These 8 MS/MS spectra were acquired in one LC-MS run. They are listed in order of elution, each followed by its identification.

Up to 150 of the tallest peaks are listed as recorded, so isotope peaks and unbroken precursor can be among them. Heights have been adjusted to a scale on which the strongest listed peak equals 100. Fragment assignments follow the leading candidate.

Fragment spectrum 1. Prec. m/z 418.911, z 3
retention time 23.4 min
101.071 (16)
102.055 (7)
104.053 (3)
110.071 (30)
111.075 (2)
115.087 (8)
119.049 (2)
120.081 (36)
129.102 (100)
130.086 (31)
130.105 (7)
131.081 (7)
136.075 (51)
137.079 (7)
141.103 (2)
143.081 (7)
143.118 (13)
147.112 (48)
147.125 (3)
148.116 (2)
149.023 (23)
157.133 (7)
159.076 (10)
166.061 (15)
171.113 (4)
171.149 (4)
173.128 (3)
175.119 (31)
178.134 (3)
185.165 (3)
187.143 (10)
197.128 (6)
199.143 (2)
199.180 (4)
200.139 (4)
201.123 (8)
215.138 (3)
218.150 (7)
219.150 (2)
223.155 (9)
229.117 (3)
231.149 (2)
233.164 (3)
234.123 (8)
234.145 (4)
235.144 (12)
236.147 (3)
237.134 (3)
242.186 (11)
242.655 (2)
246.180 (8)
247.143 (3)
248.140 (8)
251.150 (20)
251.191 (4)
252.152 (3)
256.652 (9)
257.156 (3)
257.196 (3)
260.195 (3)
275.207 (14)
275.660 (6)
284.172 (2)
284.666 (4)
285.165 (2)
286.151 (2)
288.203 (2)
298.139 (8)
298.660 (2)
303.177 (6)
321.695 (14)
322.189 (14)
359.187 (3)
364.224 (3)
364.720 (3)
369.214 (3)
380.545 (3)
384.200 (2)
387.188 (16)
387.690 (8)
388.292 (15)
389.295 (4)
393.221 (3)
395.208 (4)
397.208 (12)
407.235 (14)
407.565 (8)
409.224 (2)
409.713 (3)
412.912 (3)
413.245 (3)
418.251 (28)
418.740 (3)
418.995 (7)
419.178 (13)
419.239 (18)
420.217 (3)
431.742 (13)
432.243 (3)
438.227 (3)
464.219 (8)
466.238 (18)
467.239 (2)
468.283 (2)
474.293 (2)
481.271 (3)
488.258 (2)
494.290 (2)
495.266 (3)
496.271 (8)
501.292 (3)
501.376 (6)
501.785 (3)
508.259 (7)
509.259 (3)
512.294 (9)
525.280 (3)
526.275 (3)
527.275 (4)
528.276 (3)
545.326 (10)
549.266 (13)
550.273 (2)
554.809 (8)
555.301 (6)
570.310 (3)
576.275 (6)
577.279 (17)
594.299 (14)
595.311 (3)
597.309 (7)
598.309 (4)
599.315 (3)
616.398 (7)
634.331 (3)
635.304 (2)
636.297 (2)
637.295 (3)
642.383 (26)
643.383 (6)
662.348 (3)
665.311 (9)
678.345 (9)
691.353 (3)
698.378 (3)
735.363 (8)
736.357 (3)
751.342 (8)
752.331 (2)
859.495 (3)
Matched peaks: 102.055 immonium E, 110.071 immonium H, 111.075 immonium H isotope, 120.081 immonium F, 129.102 y1-H2O, 130.086 y1-NH3, 130.105 y1-H2O isotope, 147.112 y1, 148.116 y1 isotope, 173.128 y3++, 246.180 y2, 248.140 b4-NH3++, 256.652 b4++, 257.156 b4++ isotope, 298.139 PAE internal, 298.660 b5-NH3++, 321.695 y6++, 384.200 FVH internal, 397.208 PAEV internal, 412.912 parent-H2O+++, 413.245 parent-H2O+++ isotope, 431.742 y8-H2O++, 432.243 y8-H2O++ isotope, 474.293 y4, 481.271 y9-H2O++, 494.290 b4-H2O, 495.266 b4-NH3, 496.271 b9-H2O++, 512.294 b4, 545.326 y5, 554.809 b10++, 555.301 y10-NH3++, 642.383 y6, 643.383 y6 isotope
Sequence: KFVHTPAEVVK (confidence 99%)
Mods: none; Elemental formula: C59H95N15O15; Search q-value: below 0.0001; Organism: Nasonia vitripennis
Another precursor seems to contribute: LHAADQDILKK, 3+, precursor 417.91. Ions: 251.150 b2, 275.207 y2, 322.189 b3, 388.292 y3, 393.221 b4, 501.376 y4, 616.398 y5

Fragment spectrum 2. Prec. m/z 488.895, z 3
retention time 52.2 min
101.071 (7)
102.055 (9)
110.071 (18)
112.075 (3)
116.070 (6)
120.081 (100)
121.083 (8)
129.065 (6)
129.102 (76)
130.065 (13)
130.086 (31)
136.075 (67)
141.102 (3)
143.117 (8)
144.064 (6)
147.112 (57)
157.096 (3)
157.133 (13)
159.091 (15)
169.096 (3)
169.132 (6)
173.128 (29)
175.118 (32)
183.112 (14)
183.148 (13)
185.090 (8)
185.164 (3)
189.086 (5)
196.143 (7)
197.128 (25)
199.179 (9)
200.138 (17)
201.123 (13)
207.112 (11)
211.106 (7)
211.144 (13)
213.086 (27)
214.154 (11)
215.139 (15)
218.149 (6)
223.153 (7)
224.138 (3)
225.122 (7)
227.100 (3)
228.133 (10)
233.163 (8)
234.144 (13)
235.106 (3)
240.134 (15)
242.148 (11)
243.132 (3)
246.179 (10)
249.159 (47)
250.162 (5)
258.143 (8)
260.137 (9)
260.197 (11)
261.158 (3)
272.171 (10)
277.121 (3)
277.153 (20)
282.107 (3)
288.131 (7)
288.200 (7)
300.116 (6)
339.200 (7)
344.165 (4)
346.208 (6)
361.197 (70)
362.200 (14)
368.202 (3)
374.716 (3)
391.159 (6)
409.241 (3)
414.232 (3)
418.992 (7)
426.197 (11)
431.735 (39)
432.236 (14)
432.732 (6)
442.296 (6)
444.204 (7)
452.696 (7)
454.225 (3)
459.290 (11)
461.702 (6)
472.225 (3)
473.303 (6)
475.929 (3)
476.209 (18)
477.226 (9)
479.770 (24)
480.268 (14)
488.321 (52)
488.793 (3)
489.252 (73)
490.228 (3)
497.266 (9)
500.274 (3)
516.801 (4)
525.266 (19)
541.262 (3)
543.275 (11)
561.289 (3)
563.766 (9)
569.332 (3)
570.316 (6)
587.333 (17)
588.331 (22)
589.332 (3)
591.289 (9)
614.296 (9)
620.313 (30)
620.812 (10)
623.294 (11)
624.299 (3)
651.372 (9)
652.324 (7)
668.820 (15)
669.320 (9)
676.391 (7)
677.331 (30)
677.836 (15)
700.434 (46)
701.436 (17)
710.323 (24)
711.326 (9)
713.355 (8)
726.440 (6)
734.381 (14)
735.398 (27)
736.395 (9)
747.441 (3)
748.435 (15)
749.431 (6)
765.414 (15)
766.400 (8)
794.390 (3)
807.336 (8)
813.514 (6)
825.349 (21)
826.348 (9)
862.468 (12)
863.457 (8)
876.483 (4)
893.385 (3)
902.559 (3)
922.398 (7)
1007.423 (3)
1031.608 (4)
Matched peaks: 102.055 a1, 120.081 immonium F, 121.083 immonium F isotope, 159.091 immonium W, 175.118 y1, 240.134 b2-H2O, 258.143 b2, 282.107 PDS-H2O internal, 300.116 PDS internal, 361.197 y2, 362.200 y2 isotope, 414.232 KADV internal, 426.197 b4-H2O, 444.204 b4, 452.696 y7-H2O++, 461.702 y7++, 525.266 b5-H2O, 543.275 b5, 623.294 y4, 624.299 y4 isotope, 710.323 y5, 711.326 y5 isotope, 807.336 y6-H2O, 825.349 y6, 826.348 y6 isotope, 922.398 y7
Sequence: EKADVPDSFDWR (confidence 99%)
Mods: none; Elemental formula: C65H93N17O22; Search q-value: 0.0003; Organism: Nasonia vitripennis

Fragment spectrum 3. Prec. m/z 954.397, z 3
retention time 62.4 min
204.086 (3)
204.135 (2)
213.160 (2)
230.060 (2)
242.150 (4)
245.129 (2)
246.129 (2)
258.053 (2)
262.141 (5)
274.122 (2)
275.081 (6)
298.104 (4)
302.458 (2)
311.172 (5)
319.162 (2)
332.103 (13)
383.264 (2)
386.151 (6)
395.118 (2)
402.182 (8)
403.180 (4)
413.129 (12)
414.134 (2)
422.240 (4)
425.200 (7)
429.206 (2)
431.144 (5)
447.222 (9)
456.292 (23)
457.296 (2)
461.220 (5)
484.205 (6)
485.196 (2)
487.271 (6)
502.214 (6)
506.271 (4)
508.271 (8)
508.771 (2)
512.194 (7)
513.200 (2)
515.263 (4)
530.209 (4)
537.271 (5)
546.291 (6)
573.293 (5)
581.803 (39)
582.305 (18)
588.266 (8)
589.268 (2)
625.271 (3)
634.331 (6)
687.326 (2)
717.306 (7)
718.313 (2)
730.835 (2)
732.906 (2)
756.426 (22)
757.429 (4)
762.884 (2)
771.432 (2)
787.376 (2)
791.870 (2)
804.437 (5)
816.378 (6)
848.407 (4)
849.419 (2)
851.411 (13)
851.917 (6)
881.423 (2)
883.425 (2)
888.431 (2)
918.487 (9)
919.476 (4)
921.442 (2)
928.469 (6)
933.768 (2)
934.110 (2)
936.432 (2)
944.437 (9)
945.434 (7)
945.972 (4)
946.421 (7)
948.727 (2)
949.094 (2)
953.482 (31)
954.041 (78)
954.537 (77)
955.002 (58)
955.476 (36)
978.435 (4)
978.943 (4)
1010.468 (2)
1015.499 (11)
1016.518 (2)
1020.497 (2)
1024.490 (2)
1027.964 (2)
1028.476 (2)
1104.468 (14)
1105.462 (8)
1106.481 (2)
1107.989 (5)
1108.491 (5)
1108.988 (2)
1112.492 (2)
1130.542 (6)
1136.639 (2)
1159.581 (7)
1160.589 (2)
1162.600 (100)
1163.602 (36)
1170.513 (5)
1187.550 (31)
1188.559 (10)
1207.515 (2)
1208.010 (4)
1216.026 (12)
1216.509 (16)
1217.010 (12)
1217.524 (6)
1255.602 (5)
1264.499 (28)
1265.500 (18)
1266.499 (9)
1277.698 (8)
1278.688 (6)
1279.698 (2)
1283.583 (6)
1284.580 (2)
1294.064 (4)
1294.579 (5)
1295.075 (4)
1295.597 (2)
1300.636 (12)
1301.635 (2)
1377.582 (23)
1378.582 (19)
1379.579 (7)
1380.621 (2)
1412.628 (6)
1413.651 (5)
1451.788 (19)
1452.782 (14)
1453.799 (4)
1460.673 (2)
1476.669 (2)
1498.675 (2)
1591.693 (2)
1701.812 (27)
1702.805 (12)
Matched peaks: 258.053 b2-NH3, 275.081 b2, 332.103 b3, 422.240 y3, 537.271 y4, 881.423 y7, 948.727 parent-NH3+++, 978.435 y16++, 978.943 y16++ isotope, 1010.468 y8, 1027.964 y17++, 1107.989 y18++, 1108.491 y18++ isotope, 1108.988 y18++ 2nd isotope, 1170.513 y9, 1207.515 y20-NH3++, 1208.010 y20-NH3++ isotope, 1216.026 y20++, 1283.583 y10, 1284.580 y10 isotope, 1294.064 y22++
Sequence: C(+57.02)NGVSEC(+57.02)VNGEDEKLC(+57.02)EC(+57.02)AIDQFK (confidence 90%)
Mods: carbamidomethylation on C1, carbamidomethylation on C7, carbamidomethylation on C16 and carbamidomethylation on C18; Elemental formula: C114H181N33O45S4; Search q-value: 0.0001; Organism: Nasonia vitripennis
Another precursor seems to contribute: EGEDVLC(+57.02)C(+57.02)GAVEYYDK, 2+, precursor 953.90. Ions: 262.141 y2, 431.144 b4, 530.209 b5, 588.266 y4, 816.378 y6, 944.437 y8, 1104.468 y9, 1264.499 y10, 1377.582 y11, 1591.693 y13

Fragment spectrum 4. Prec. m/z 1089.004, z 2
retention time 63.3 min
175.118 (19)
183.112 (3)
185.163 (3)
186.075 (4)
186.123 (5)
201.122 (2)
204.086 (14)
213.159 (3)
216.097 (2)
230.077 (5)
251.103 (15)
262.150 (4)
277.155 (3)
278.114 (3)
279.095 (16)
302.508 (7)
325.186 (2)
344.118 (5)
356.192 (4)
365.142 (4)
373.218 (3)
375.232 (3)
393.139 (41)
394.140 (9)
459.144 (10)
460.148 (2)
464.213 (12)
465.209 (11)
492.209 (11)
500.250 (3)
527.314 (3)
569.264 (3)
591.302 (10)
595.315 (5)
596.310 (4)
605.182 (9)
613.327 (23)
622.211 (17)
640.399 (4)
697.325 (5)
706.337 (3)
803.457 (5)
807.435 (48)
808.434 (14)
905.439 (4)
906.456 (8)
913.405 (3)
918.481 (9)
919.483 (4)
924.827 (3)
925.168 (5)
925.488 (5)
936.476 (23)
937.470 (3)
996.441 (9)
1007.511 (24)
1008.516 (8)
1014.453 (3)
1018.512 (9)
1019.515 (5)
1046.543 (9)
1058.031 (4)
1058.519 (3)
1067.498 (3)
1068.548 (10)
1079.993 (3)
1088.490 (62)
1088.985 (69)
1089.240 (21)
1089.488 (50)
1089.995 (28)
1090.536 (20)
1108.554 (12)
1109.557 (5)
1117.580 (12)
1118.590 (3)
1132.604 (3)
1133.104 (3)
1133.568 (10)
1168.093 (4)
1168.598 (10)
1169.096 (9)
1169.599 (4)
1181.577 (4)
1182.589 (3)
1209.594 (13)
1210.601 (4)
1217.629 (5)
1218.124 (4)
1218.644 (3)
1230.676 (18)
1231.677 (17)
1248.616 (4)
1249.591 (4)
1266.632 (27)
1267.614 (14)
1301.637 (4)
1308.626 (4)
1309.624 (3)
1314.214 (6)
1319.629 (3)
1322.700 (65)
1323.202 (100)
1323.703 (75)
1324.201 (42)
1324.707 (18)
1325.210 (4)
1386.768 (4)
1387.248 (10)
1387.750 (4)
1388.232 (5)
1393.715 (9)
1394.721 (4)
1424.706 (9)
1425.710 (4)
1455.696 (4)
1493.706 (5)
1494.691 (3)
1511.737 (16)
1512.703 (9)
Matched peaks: 185.163 a2, 213.159 b2, 527.314 b5, 640.399 b6, 803.457 b7, 918.481 b8, 919.483 b8 isotope, 1046.543 b9, 1079.993 parent-H2O++, 1117.580 b10, 1118.590 b10 isotope, 1230.676 b11, 1231.677 b11 isotope, 1393.715 b12, 1394.721 b12 isotope
Sequence: LVKGELYDQALYDNNDYSG (confidence 90%)
Mods: none; Elemental formula: C96H141N23O35; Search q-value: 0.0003

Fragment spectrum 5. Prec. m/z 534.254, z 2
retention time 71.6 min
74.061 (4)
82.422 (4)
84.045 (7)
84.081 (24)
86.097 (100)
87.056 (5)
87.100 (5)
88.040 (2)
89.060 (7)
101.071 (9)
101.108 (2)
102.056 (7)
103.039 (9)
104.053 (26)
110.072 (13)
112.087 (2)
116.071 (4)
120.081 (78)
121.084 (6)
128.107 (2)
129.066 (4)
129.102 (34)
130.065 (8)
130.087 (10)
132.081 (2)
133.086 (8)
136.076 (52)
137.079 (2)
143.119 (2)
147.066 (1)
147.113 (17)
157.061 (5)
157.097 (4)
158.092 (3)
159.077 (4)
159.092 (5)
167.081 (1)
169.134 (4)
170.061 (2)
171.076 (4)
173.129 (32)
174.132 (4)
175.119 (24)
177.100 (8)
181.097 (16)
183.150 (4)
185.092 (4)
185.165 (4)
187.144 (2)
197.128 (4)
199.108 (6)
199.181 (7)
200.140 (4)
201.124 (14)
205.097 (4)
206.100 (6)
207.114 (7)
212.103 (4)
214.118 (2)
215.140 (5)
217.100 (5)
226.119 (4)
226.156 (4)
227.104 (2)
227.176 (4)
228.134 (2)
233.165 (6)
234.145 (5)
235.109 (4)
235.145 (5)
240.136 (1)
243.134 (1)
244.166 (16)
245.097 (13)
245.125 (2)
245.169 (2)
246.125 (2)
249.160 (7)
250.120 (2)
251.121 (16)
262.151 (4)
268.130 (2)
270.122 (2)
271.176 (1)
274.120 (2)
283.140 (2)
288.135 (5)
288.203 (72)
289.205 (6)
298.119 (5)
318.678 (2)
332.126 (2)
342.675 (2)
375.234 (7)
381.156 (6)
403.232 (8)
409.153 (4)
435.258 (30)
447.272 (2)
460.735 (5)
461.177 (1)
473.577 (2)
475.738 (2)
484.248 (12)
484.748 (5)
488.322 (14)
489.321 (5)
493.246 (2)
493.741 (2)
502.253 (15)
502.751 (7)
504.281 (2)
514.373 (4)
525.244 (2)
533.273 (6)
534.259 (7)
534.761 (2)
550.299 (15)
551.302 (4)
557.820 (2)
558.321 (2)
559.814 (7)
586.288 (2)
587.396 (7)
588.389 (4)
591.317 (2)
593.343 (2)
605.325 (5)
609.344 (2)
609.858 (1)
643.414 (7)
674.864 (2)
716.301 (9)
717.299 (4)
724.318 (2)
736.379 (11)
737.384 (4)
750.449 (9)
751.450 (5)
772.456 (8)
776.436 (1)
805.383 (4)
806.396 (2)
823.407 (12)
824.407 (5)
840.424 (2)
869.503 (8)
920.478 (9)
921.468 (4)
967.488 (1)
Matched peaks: 86.097 immonium L/I, 87.100 immonium L/I isotope, 88.040 immonium D, 104.053 immonium M, 112.087 immonium R-NH3, 120.081 immonium F, 121.084 immonium F isotope, 158.092 y1-NH3, 159.092 immonium W, 175.119 y1, 181.097 b2-CH4SO, 217.100 a2, 245.097 b2, 268.130 b3-CH4SO, 271.176 y2-NH3, 288.203 y2, 289.205 y2 isotope, 332.126 b3, 403.232 y3, 460.735 y7++, 502.253 parent-CH4SO++, 502.751 parent-CH4SO++ isotope, 525.244 parent-H2O++, 550.299 y4, 551.302 y4 isotope, 716.301 b6-CH4SO, 717.299 b6-CH4SO isotope, 736.379 y5, 737.384 y5 isotope, 823.407 y6, 824.407 y6 isotope
Sequence: M(+15.99)PSWFDLR (confidence 99%)
Mods: oxidation on M1; Elemental formula: C49H70N12O13S; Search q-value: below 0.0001; Organism: Nasonia vitripennis

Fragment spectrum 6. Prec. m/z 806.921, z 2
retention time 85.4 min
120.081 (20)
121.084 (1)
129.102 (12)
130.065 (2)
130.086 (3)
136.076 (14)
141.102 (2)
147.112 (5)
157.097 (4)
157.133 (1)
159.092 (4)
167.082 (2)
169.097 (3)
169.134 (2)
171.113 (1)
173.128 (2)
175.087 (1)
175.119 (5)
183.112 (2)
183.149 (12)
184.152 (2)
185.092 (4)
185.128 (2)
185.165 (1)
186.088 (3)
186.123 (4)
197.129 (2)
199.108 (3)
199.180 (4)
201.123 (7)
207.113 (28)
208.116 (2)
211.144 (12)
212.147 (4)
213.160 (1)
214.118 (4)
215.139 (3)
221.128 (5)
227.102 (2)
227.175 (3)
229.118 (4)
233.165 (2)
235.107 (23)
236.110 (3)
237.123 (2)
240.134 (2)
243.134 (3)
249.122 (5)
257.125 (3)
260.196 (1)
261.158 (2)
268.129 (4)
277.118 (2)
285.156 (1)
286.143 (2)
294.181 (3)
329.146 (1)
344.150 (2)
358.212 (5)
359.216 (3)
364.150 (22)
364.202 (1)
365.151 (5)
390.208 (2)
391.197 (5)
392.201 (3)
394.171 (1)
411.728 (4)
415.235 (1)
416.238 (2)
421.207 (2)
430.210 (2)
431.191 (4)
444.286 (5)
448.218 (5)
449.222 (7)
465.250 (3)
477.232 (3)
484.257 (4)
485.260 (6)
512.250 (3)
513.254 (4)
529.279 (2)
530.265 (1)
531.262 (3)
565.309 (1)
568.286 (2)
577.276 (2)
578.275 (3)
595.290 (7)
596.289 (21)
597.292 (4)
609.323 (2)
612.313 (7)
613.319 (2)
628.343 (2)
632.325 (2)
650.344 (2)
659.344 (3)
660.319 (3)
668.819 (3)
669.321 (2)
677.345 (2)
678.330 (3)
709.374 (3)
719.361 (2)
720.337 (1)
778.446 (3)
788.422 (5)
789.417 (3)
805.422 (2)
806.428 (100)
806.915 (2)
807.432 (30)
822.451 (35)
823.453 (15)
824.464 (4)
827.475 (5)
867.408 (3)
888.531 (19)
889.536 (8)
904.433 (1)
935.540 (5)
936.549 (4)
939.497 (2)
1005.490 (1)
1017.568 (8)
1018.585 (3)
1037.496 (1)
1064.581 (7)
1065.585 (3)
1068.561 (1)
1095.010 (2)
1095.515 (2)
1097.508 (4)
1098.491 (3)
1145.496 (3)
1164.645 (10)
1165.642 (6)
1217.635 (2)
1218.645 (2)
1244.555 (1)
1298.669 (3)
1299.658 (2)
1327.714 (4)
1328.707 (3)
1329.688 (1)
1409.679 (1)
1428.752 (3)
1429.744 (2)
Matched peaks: 120.081 immonium F, 121.084 immonium F isotope, 136.076 immonium Y, 157.097 a2, 167.082 b2-H2O, 175.119 y1, 185.092 b2, 268.129 b3-H2O, 286.143 b3, 431.191 b4-H2O, 565.309 y4, 888.531 y7, 889.536 y7 isotope, 1017.568 y8, 1164.645 y9, 1165.642 y9 isotope, 1327.714 y10, 1328.707 y10 isotope, 1428.752 y11, 1429.744 y11 isotope
Sequence: SPTYFEPLLNYLR (confidence 99%)
Mods: none; Elemental formula: C77H113N17O21; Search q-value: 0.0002; Organism: Nasonia vitripennis

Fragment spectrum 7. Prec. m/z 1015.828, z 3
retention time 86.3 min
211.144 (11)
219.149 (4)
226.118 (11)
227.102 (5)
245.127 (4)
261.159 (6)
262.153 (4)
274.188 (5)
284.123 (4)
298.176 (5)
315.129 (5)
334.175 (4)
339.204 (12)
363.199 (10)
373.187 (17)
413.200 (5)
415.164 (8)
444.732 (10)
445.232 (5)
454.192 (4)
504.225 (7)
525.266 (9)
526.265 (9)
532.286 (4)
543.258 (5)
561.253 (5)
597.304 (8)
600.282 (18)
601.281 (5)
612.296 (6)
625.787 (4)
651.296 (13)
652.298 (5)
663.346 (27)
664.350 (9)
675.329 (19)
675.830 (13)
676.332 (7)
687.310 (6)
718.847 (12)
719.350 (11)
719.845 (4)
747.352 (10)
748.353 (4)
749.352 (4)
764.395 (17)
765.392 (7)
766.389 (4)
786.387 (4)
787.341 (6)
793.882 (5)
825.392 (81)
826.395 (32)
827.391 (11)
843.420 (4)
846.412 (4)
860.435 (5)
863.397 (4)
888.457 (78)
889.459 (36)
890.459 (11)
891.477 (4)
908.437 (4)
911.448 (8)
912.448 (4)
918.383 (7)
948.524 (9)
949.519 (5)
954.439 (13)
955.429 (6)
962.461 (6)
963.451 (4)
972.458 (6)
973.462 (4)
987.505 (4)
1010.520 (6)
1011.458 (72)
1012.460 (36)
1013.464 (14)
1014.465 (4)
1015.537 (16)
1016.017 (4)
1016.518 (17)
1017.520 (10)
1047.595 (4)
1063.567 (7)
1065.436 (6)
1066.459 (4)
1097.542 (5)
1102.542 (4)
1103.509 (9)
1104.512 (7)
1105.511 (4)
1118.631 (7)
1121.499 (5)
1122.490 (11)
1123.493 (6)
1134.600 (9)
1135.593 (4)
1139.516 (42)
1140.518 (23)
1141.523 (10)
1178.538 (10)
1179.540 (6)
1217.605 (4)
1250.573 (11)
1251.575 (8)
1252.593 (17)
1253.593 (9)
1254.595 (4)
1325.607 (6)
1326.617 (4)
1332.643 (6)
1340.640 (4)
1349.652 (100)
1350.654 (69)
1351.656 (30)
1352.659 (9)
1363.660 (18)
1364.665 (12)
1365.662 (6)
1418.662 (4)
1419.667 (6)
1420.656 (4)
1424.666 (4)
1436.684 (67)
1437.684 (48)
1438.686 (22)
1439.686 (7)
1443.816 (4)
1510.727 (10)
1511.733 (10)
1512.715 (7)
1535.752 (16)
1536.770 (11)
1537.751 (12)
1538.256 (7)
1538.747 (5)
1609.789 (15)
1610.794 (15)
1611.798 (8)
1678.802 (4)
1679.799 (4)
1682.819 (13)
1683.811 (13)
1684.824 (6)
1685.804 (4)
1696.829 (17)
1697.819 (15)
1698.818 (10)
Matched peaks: 211.144 PI internal, 226.118 b5-H2O++, 227.102 PE internal, 245.127 y2-NH3, 261.159 FI internal, 262.153 y2, 284.123 PEG internal, 298.176 SPI internal, 315.129 QGE internal, 334.175 FVS internal, 339.204 PIQ internal, 363.199 y3, 373.187 PFQ internal, 413.200 y7++, 415.164 PEGM internal, 504.225 MPFQ internal, 525.266 PIQGE internal, 561.253 y10-H2O++, 597.304 y5, 600.282 b6, 601.281 b6 isotope, 625.787 b11++, 651.296 PFQMF internal, 652.298 PFQMF internal isotope, 675.329 y12++, 675.830 y12++ isotope, 676.332 y12++ 2nd isotope, 718.847 y13++, 719.350 y13++ isotope, 747.352 b13-NH3++, 825.392 y7, 826.395 y7 isotope, 954.439 y8, 955.429 b9-NH3, 972.458 b9, 973.462 b9 isotope, 1011.458 y9, 1012.460 y9 isotope, 1013.464 y9 2nd isotope, 1014.465 y9 3rd isotope, 1102.542 b20-NH3++, 1103.509 b10, 1104.512 b10 isotope, 1105.511 b10 2nd isotope, 1121.499 y10-H2O, 1122.490 y10-NH3, 1123.493 y10-NH3 isotope, 1139.516 y10, 1140.518 y10 isotope, 1141.523 y10 2nd isotope, 1250.573 b11, 1251.575 b11 isotope, 1252.593 y11, 1253.593 y11 isotope, 1254.595 y11 2nd isotope, 1332.643 y12-NH3, 1349.652 y12, 1350.654 y12 isotope, 1351.656 y12 2nd isotope, 1352.659 y12 3rd isotope, 1363.660 b12, 1364.665 b12 isotope, 1365.662 b12 2nd isotope, 1418.662 y13-H2O, 1419.667 y13-NH3, 1436.684 y13, 1437.684 y13 isotope, 1438.686 y13 2nd isotope, 1439.686 y13 3rd isotope, 1510.727 b13, 1511.733 b13 isotope, 1535.752 y14, 1609.789 b14, 1610.794 b14 isotope, 1611.798 b14 2nd isotope, 1678.802 b15-H2O, 1679.799 b15-H2O isotope, 1682.819 y15, 1683.811 y15 isotope, 1684.824 y15 2nd isotope, 1696.829 b15, 1697.819 b15 isotope, 1698.818 b15 2nd isotope
Sequence: GKPEGMPFQMFIFVSPIQGEPMAYTSR (confidence 99%)
Mods: none; Elemental formula: C139H209N33O38S3; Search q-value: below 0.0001; Organism: Nasonia vitripennis

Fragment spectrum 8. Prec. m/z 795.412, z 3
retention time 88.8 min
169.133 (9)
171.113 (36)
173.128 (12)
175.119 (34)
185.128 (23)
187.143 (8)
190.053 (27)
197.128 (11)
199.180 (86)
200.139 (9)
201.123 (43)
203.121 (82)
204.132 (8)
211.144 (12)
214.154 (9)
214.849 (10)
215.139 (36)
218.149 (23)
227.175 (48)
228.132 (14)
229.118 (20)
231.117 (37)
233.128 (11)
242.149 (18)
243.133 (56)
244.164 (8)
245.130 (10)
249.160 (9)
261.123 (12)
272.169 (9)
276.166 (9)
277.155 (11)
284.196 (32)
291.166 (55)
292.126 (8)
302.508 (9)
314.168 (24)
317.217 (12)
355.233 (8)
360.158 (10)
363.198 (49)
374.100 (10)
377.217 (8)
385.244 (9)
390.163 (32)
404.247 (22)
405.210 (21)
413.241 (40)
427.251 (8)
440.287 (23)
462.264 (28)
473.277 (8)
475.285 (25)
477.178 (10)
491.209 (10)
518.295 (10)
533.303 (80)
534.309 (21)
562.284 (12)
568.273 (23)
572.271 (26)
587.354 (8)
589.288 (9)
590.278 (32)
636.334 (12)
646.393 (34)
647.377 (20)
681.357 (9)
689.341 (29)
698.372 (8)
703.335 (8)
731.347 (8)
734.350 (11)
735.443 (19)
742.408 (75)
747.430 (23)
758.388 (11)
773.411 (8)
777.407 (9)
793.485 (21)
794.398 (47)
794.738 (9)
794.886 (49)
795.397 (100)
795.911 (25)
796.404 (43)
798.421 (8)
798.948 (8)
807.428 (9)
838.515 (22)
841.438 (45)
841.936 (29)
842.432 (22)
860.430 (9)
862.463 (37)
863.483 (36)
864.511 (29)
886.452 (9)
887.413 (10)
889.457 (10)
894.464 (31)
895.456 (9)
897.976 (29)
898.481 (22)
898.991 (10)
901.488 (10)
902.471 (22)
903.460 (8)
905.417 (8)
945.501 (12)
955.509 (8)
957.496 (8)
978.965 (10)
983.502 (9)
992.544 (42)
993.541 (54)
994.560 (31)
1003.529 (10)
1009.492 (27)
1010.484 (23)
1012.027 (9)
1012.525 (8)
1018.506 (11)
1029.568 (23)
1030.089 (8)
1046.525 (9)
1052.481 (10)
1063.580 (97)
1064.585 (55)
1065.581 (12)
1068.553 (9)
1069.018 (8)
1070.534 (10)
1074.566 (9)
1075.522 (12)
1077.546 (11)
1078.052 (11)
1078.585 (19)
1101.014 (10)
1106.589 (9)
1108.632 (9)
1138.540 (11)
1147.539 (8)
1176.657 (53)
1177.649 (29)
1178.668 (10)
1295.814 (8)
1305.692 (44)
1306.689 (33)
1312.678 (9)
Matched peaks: 200.139 y2-H2O, 201.123 y2-NH3, 203.121 a2, 218.149 y2, 231.117 b2, 317.217 y3, 477.178 b4, 590.278 b5, 703.335 b6, 838.515 y8, 841.438 y16++, 841.936 y16++ isotope, 842.432 y16++ 2nd isotope, 887.413 b8-H2O, 889.457 y17-NH3++, 897.976 y17++, 898.481 y17++ isotope, 905.417 b8, 945.501 y18-H2O++, 1003.529 y19-NH3++, 1012.027 y19++, 1012.525 y19++ isotope, 1068.553 y20-H2O++, 1075.522 b20-NH3++, 1077.546 y20++, 1078.052 y20++ isotope, 1108.632 y11, 1147.539 b10
Sequence: MVMDLLSDELENGVHALSIVAK (confidence 90%)
Mods: none; Elemental formula: C103H174N26O34S2; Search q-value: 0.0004; Organism: Nasonia vitripennis
Another precursor seems to contribute: LIPYETVVSELEM(+15.99)DTIAVSTR, 3+, precursor 794.74. Ions: 175.119 y1, 227.175 b2, 276.166 y2, 363.198 y3, 462.264 y4, 533.303 y5, 747.430 y7, 862.463 y8, 1009.492 y9, 1138.540 y10

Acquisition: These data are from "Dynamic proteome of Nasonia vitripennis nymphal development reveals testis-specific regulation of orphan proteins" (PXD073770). Derived from Nasonia vitripennis. Digestion protease: trypsin. Recorded on Q Exactive HF.